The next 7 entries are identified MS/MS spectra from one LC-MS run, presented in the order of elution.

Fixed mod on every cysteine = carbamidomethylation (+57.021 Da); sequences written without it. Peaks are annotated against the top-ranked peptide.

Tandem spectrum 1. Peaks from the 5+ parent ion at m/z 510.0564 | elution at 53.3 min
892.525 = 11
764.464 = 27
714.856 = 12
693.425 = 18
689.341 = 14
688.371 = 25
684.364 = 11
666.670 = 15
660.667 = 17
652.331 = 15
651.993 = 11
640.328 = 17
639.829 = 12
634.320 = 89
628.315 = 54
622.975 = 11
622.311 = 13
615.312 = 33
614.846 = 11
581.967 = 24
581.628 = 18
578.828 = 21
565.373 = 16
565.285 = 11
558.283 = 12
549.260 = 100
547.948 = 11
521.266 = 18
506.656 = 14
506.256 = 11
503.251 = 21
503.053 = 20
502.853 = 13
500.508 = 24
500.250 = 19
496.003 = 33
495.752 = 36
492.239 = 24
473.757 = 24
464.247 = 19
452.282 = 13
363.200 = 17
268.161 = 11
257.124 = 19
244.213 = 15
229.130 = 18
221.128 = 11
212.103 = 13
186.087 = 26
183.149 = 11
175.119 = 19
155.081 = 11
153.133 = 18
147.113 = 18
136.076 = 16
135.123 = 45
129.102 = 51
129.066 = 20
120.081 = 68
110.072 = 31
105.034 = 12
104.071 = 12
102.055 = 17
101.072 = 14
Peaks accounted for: 120.081 -> immonium F, 136.076 -> immonium Y, 175.119 -> y(1), 212.103 -> internal-GGP, 363.200 -> y(3), 464.247 -> y(4), 492.239 -> b(4), 506.656 -> prec-NH3^5, 521.266 -> a(5), 549.260 -> b(5), 581.628 -> y(16)+++, 581.967 -> y(16)+++ M+1, 615.312 -> y(17)+++, 634.320 -> y(18)+++, 666.670 -> y(19)+++, 714.856 -> y(13)++
Match: RMFGGPGTASRPSSSRSYVTTSTR (confidence 90%)

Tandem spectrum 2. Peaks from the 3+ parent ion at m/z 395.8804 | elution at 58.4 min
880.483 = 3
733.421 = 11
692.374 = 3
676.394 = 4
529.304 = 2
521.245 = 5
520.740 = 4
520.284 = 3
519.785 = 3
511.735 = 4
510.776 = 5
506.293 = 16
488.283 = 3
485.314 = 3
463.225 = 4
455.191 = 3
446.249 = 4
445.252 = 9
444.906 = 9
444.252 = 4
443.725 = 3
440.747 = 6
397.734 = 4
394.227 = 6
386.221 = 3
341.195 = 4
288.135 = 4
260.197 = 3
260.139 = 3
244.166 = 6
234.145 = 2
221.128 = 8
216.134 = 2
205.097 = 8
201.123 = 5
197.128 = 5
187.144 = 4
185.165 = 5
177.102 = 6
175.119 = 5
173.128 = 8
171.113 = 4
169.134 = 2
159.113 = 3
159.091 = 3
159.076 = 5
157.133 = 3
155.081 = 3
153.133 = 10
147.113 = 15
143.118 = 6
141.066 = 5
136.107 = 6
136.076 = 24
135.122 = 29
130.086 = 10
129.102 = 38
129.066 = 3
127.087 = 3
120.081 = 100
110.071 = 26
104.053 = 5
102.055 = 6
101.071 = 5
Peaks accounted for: 120.081 -> immonium F, 129.102 -> y(1)-H2O, 130.086 -> y(1)-NH3, 147.113 -> y(1), 177.102 -> a(2), 205.097 -> b(2), 216.134 -> y(2)-H2O, 234.145 -> y(2), 288.135 -> b(3)-H2O, 440.747 -> y(9)++, 488.283 -> y(5)-H2O, 506.293 -> y(5), 510.776 -> y(11)-H2O++, 519.785 -> y(11)++, 520.284 -> y(11)++ M+1, 676.394 -> y(7), 733.421 -> y(8), 880.483 -> y(9)
Match: FGTFGGLGSKSK (confidence 99%)

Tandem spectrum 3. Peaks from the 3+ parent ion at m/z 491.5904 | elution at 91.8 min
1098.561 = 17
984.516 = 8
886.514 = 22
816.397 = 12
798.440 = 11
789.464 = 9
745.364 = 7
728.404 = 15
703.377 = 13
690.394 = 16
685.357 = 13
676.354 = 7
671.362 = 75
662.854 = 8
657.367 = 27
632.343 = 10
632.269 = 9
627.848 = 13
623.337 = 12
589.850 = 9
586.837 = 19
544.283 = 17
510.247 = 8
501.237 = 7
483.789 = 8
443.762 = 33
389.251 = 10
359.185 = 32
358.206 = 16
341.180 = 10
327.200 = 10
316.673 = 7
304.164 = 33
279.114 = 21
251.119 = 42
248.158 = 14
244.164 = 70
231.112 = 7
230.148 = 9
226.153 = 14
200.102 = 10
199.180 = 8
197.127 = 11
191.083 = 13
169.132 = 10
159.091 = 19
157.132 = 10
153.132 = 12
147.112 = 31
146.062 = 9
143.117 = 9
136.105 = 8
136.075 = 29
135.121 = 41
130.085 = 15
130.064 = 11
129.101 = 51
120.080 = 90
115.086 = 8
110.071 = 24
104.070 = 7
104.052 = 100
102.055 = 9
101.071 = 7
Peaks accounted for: 101.071 -> immonium Q, 102.055 -> immonium E, 104.052 -> immonium M, 129.101 -> y(1)-H2O, 130.085 -> y(1)-NH3, 147.112 -> y(1), 159.091 -> immonium W, 191.083 -> a(2), 226.153 -> y(2)-H2O, 244.164 -> y(2), 341.180 -> y(3)-NH3, 358.206 -> y(3), 501.237 -> internal-SERQ, 544.283 -> y(4), 627.848 -> y(10)++, 657.367 -> y(5), 662.854 -> y(11)-NH3++, 671.362 -> y(11)++, 728.404 -> y(6), 745.364 -> b(6), 816.397 -> b(7)
Match: MSERQLALWNPK (confidence 99%)

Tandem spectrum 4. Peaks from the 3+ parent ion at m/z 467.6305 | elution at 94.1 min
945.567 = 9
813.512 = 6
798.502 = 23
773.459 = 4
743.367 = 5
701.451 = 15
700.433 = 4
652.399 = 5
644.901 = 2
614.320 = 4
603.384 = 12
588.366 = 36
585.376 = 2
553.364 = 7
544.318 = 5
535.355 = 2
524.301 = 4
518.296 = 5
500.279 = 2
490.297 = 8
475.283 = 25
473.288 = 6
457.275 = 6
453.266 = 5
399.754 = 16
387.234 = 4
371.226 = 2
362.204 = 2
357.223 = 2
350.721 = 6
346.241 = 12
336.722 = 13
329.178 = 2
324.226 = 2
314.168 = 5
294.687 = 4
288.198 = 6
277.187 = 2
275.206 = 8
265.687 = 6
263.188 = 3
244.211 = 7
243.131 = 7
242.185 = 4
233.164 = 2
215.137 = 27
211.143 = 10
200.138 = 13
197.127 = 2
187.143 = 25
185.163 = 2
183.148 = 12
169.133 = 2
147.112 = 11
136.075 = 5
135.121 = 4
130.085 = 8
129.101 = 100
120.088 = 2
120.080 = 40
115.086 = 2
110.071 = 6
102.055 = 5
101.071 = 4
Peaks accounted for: 102.055 -> immonium E, 120.080 -> immonium F, 129.101 -> y(1)-H2O, 130.085 -> y(1)-NH3, 147.112 -> y(1), 183.148 -> internal-PL-CO, 187.143 -> internal-TL-CO, 197.127 -> internal-TL-H2O, 200.138 -> internal-AK, 211.143 -> internal-PL, 215.137 -> internal-TL, 242.185 -> b(2), 243.131 -> internal-IE, 275.206 -> y(2), 294.687 -> y(5)++, 314.168 -> internal-IEA, 324.226 -> internal-PLI, 329.178 -> internal-EAK, 346.241 -> y(3), 350.721 -> b(6)++, 362.204 -> internal-TLF, 399.754 -> y(7)++, 453.266 -> internal-PLIE, 457.275 -> y(4)-H2O, 473.288 -> y(8)++, 475.283 -> y(4), 490.297 -> internal-KTLF, 524.301 -> internal-PLIEA, 585.376 -> b(5)-H2O, 588.366 -> y(5), 603.384 -> b(5), 652.399 -> internal-PLIEAK, 700.433 -> b(6), 701.451 -> y(6), 798.502 -> y(7), 813.512 -> b(7), 945.567 -> y(8)
Match: IKTLFPLIEAKK (confidence 99%)
Probably co-isolated: RSIQEELQQLR, charge 3, m/z 467.26; its peaks: 288.198 -> y(2), 357.223 -> b(3), 544.318 -> y(4), 614.320 -> b(5), 743.367 -> b(6)

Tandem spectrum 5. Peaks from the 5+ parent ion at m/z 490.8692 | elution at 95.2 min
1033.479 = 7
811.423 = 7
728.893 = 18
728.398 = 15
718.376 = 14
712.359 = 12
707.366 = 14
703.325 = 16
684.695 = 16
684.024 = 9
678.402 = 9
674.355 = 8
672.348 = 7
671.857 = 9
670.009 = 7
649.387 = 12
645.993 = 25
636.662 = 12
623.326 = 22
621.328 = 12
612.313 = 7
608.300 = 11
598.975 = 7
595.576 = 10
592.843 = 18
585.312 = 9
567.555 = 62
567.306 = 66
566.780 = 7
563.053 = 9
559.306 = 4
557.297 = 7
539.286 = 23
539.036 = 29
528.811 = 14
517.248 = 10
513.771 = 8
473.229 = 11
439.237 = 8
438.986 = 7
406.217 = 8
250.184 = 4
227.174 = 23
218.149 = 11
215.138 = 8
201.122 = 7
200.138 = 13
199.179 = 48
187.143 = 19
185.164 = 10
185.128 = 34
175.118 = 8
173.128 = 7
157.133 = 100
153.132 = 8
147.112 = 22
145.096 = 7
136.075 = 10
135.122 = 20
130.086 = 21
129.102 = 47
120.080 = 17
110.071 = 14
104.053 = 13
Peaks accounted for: 110.071 -> immonium H, 129.102 -> y(1)-H2O, 130.086 -> y(1)-NH3, 147.112 -> y(1), 157.133 -> a(2), 185.128 -> b(2), 200.138 -> y(2)-H2O, 201.122 -> y(2)-NH3, 218.149 -> y(2), 406.217 -> y(7)++, 623.326 -> y(16)+++, 684.695 -> y(18)+++, 707.366 -> b(19)+++, 712.359 -> y(6), 718.376 -> y(19)+++, 811.423 -> y(7)
Match: ALLTLADGRRDESLKVDEHLAK (confidence 90%)

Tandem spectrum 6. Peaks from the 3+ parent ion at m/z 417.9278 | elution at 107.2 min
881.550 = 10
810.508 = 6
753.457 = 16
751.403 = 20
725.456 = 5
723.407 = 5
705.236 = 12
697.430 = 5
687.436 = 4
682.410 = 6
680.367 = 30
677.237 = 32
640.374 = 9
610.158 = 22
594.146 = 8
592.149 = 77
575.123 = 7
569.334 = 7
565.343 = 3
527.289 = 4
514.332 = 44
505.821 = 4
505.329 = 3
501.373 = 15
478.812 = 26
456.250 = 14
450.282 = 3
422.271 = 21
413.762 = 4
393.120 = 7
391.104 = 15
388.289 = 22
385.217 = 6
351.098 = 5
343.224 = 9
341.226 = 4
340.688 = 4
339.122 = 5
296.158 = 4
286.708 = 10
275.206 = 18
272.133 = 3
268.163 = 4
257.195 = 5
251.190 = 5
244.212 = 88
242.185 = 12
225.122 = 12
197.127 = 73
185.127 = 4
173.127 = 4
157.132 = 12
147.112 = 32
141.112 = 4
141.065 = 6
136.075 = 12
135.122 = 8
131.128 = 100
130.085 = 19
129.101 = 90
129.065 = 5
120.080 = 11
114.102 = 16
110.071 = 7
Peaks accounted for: 129.101 -> y(1)-H2O, 130.085 -> y(1)-NH3, 147.112 -> y(1), 197.127 -> a(2), 225.122 -> b(2), 251.190 -> y(4)++, 257.195 -> y(2)-H2O, 268.163 -> a(3), 275.206 -> y(2), 286.708 -> y(5)++, 296.158 -> b(3), 340.688 -> b(6)++, 341.226 -> internal-ALR, 343.224 -> y(9)+++, 385.217 -> internal-LRD, 388.289 -> y(3), 413.762 -> y(7)-NH3++, 422.271 -> y(7)++, 456.250 -> internal-ALRD, 478.812 -> y(8)++, 501.373 -> y(4), 505.329 -> y(9)-H2O++, 505.821 -> y(9)-NH3++, 514.332 -> y(9)++, 565.343 -> b(5), 680.367 -> b(6), 687.436 -> y(6), 723.407 -> a(7), 751.403 -> b(7)
Match: [Gln->pyro-Glu]-QLALRDALLKK (confidence 99%)

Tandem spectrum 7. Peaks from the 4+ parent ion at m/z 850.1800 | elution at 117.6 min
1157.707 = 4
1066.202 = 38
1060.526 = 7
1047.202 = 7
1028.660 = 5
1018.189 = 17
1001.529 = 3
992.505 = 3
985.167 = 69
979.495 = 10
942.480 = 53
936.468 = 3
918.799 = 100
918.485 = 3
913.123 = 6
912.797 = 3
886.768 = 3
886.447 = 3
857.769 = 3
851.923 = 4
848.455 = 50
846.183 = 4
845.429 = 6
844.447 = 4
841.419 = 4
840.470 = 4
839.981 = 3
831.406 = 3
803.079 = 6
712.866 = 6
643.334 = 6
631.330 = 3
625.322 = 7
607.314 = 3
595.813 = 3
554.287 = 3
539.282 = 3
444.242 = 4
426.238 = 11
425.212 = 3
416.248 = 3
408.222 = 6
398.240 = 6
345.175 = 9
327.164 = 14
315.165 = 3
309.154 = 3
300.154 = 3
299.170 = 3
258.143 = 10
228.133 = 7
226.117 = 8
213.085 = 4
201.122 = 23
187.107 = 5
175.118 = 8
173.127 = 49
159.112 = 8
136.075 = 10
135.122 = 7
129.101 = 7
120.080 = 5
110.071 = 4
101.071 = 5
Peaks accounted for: 101.071 -> immonium Q, 136.075 -> immonium Y, 159.112 -> internal-SV-CO, 173.127 -> a(2), 175.118 -> y(1), 187.107 -> internal-SV, 201.122 -> b(2), 228.133 -> internal-VQ, 258.143 -> b(3), 299.170 -> internal-VQA, 315.165 -> internal-SVQ, 327.164 -> b(4)-H2O, 345.175 -> b(4), 416.248 -> a(5), 426.238 -> b(5)-H2O, 444.242 -> b(5), 554.287 -> b(6)-H2O, 595.813 -> y(13)++, 625.322 -> b(7)-H2O, 631.330 -> y(14)++, 643.334 -> b(7), 712.866 -> y(15)++, 803.079 -> y(26)+++, 841.419 -> y(18)++, 844.447 -> y(8)-NH3, 845.429 -> prec-H2O++++, 886.447 -> y(28)+++, 918.799 -> y(29)+++, 942.480 -> y(30)+++, 985.167 -> y(31)+++, 1018.189 -> y(32)+++, 1047.202 -> y(33)+++, 1066.202 -> y(34)+++
Match: SLGSVQAPSYGARPVSSAASVYAGAGGSGSRISVSR as its M+1 isotope (confidence 90%)

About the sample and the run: The sample analysed here came from Homo sapiens. Proteomic profiling of the brain-metastatic breast cancer cell line 231-BR, looking for biomarkers and therapeutic targets of brain metastasis. The runs appear to be fractions or samples (S1-S4) with replicate injections. Q-Exactive Plus LC-MS/MS proteomics of cell lysate; S1-S4 are fractions or sample sets, with 'Neg' and 'Pos' probably denoting set labels. Proteins were cut into peptides with trypsin. How were the ions fragmented? By HCD.